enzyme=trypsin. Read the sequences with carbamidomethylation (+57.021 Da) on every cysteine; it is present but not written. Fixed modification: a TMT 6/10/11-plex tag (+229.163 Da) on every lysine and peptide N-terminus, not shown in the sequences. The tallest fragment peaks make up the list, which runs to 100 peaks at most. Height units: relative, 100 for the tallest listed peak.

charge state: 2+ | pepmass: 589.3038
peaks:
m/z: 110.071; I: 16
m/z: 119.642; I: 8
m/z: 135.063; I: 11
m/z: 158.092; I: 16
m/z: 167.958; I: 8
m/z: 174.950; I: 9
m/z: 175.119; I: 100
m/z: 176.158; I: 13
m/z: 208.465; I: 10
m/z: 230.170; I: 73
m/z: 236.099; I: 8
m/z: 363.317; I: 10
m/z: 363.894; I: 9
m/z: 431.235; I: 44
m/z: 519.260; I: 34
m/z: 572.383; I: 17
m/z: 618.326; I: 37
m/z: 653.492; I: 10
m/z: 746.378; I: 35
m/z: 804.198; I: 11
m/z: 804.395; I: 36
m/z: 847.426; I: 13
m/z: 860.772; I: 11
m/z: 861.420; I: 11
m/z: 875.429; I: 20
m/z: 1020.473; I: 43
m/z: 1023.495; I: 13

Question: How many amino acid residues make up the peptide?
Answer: The peptide is 9 residues long.

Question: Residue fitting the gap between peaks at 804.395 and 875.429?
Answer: The peaks are 71.034 apart, matching alanine (A) with residue mass 71.037.

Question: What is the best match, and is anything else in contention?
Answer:
* SDSVEGAQR, probability 0.99

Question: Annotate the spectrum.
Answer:
  175.12 y1
  431.24 y4
  746.38 y7
  519.26 b3
  618.33 b4
  804.40 b6
  875.43 b7
  158.09 y1-NH3
  230.17 intact tag